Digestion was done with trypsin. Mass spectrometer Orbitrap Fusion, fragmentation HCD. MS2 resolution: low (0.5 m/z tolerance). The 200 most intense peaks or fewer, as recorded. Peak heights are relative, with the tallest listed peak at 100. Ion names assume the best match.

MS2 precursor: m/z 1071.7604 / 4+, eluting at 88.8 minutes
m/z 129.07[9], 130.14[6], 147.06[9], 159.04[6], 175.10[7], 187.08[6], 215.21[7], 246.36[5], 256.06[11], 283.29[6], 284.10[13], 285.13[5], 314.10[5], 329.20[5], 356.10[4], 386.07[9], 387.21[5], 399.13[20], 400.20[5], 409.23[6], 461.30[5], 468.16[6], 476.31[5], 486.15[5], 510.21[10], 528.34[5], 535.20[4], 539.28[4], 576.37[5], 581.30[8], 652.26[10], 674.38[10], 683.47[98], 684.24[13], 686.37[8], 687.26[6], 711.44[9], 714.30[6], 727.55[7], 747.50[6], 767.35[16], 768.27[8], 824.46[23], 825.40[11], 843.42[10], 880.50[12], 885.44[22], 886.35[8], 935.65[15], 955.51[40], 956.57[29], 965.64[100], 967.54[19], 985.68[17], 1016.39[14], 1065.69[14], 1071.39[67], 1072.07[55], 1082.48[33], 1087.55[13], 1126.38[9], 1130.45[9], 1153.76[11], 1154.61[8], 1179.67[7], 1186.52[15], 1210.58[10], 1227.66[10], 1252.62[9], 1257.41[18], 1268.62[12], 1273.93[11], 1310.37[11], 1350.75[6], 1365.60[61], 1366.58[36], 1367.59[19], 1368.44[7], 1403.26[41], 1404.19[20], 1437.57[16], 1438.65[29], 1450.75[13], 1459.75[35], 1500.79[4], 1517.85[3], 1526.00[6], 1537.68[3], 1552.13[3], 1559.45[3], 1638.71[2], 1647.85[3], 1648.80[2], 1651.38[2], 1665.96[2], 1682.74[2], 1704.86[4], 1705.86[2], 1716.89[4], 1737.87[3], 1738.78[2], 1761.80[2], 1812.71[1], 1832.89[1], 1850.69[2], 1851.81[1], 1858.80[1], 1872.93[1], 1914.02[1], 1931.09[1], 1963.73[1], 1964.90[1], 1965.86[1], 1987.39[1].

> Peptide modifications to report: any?
Yes, it is modified: oxidation on M9.

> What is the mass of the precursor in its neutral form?
4283.012 Da = 4 × (m/z − 1.00728).

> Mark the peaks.
* 129.07 = y1-H2O
* 147.06 = y1
* 159.04 = imm(W)
* 356.10 = b7++
* 386.07 = b4
* 409.23 = y3
* 510.21 = y4
* 581.30 = y5
* 652.26 = y6
* 683.47 = y12++
* 711.44 = b7
* 767.35 = y7
* 768.27 = y7 iso1
* 824.46 = y22+++
* 843.42 = b16++
* 880.50 = y8
* 967.54 = y9
* 1082.48 = y10
* 1268.62 = y11
* 1350.75 = y24++
* 1365.60 = y12
* 1366.58 = y12 iso1
* 1403.26 = b26++
* 1437.57 = b14-H2O
* 1438.65 = b14-NH3
* 1459.75 = b27++
* 1737.87 = y31++

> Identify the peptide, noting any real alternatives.
KGVTPDIVM(ox)PTGNEETETGEKFEDNALPWDSIDAATYVK [very high, 99%]

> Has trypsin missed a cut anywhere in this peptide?
2 in total, after K1 and K21.

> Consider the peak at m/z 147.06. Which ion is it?
m/z 147.06: y1, the last residue (K), charge 1+.

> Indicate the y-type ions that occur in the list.
y1, y3, y4, y5, y6, y7, y8, y9, y10, y11, y12, y22, y24 and y31.